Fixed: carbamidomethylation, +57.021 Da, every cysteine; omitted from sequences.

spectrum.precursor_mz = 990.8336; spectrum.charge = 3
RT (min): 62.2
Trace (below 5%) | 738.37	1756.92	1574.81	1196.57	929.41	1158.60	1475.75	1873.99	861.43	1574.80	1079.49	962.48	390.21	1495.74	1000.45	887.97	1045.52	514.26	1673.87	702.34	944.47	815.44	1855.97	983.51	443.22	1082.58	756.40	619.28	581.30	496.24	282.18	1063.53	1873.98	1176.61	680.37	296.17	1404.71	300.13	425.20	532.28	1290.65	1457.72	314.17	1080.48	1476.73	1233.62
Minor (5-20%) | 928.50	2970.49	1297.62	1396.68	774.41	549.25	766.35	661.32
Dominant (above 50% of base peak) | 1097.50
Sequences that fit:
1. EIAEAFLSTTINNAVVTVPAYFNDSQR (confidence 99%)
PTMs: none
Bonds covered: 21 of 26
Residues the ladder does not order: E1-A3, N23-D24, S25-R27
Fragment assignments: 314.17 [b3], 390.21 [y3], 425.20 [b4-H2O], 443.22 [b4], 496.24 [b5-H2O], 514.26 [b5], 549.25 [y9^2], 619.28 [y5], 661.32 [b6], 756.40 [b7-H2O], 766.35 [y6], 774.41 [b7], 861.43 [b8], 929.41 [y7], 944.47 [b9-H2O], 962.48 [b9], 1000.45 [y8], 1045.52 [b10-H2O], 1063.53 [b10], 1079.49 [y9-H2O], 1080.48 [y9-NH3], 1097.50 [y9], 1158.60 [b11-H2O], 1176.61 [b11], 1196.57 [y10], 1290.65 [b12], 1297.62 [y11], 1396.68 [y12], 1404.71 [b13], 1457.72 [b14-H2O], 1475.75 [b14], 1495.74 [y13], 1574.80 [b15], 1673.87 [b16], 1756.92 [b17-H2O], 1855.97 [b18-H2O], 1873.99 [b18], 2970.49 [prec]

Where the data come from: Embryos from imbibed half-grains were extracted in 8 M urea, digested with Lys-C and trypsin, and SDB-XC desalted. Phosphopeptides were enriched by HAMMOC titania tips and analysed by LC-MS/MS on a TripleTOF 5600. Conditions of this sample: organism: Hordeum vulgare; strain: Golden Promise; material: embryo; extract: phosphopeptide enrichment (HAMMOC, titania). Protease for the digest: trypsin. Instrument used: TripleTOF 5600.